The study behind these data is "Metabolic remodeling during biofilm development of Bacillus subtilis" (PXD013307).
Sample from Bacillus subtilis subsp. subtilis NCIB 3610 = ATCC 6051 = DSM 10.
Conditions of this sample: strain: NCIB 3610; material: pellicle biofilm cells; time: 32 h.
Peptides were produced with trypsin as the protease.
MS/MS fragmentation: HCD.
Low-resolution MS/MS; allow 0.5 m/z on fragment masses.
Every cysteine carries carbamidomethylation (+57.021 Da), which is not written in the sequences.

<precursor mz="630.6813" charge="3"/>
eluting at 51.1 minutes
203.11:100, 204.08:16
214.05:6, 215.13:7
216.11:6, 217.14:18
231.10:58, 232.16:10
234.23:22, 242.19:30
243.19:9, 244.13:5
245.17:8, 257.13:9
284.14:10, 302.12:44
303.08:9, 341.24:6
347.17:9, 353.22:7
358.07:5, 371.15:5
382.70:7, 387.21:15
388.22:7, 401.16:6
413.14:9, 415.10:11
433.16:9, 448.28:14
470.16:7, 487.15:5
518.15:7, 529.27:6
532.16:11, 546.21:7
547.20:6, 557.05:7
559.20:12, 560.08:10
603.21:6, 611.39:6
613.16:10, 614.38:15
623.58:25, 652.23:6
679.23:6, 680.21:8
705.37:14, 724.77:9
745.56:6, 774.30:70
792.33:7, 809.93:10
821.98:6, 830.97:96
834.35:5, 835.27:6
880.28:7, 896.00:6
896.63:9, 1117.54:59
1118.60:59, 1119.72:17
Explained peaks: a_2 at 203.11, y_14++ at 774.30, y_10 at 1117.54, b_2 at 231.10, y_11++ at 623.58, y_2 at 234.23, y_2-NH3 at 217.14, y_11-H2O++ at 614.38, b_7++ at 387.21, y_7 at 705.37, y_4 at 448.28, y_10++ at 559.20, b_5 at 532.16, y_3 at 347.17, y_7++ at 353.22, y_16++ at 896.00, b_4 at 401.16, y_8 at 834.35
ID: VMLGMLKPWEGTVTISK (99%)
Modifications: none
Calculated monoisotopic mass: 1889.0155 Da
Matched intensity: 46%
Bond coverage: 12 of 16
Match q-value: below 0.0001
Protein: High-affinity zinc uptake system ATP-binding protein ZnuC (znuC, O34946)
Order not shown by the fragments: P8-W9, G11-V13, S16-K17